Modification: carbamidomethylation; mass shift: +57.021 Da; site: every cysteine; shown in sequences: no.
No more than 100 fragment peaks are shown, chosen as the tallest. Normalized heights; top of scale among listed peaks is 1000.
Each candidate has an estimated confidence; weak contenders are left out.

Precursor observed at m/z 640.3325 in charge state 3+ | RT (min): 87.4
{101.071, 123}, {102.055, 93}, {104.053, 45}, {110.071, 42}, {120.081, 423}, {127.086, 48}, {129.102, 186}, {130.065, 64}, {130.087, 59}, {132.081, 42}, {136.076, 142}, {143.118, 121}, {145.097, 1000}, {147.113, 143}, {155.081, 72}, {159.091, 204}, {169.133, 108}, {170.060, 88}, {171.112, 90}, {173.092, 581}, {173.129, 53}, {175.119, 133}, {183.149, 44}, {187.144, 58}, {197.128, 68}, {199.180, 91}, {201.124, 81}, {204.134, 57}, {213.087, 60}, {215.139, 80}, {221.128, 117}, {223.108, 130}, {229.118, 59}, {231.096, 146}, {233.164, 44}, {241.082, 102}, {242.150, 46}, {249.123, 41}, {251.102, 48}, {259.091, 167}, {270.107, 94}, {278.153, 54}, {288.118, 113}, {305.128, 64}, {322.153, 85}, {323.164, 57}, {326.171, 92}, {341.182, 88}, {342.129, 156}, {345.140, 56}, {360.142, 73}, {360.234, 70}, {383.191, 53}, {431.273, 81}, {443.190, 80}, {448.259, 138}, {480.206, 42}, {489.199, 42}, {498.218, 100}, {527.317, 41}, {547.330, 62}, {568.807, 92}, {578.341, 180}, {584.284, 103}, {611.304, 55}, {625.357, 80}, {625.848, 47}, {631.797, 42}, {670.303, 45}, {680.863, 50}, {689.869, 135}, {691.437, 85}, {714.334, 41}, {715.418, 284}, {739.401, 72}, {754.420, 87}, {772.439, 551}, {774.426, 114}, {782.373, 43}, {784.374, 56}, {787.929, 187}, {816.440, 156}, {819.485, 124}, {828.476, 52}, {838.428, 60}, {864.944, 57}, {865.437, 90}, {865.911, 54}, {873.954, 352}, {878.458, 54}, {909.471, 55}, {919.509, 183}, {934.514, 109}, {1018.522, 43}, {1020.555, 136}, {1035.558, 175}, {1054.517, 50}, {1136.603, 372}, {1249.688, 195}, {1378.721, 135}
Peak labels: {"175.12": "y1 +R", "360.23": "y3 +GK", "431.27": "y4 +A", "578.34": "y5 +F", "819.49": "y7 +QL", "934.51": "y8 +D", "1035.56": "y9 +T", "1136.60": "y10 +T", "568.81": "y10++", "1249.69": "y11 +I", "1378.72": "y12 +E", "689.87": "y12++", "739.40": "y13++ +V", "787.93": "y14++ +P", "816.44": "y15++ +G", "873.95": "y16++ +D", "909.47": "y17++ +A", "173.09": "b2 +TA", "288.12": "b3 +D", "345.14": "b4 +G", "670.30": "b7 +PVE", "1018.52": "y9-NH3", "680.86": "y12-H2O++", "864.94": "y16-H2O++", "865.44": "y16-NH3++", "155.08": "b2-H2O", "270.11": "b3-H2O", "145.10": "a2", "169.13": "internal PV-CO", "187.14": "internal IT-CO", "197.13": "internal PV", "201.12": "internal VE-CO", "215.14": "internal IT", "229.12": "internal VE", "242.15": "internal QL", "326.17": "internal PVE", "383.19": "internal GPVE", "101.07": "Imm-Q", "102.06": "Imm-E", "120.08": "Imm-F"}
Candidate: TADGPVEITTDQLFAGKR - 0.99
Theoretical neutral mass: 1917.9796 Da; Precursor mass error: -2.0 ppm; Neutral mass: 1917.976 Da

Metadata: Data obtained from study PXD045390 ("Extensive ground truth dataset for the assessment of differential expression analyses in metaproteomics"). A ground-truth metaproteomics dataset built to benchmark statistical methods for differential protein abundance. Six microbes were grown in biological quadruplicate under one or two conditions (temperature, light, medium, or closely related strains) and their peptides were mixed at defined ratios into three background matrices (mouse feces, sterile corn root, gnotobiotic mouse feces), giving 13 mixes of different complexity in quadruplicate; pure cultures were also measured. Peptides were generated by digestion with trypsin. MS/MS on Orbitrap Exploris 480, fragmentation by HCD.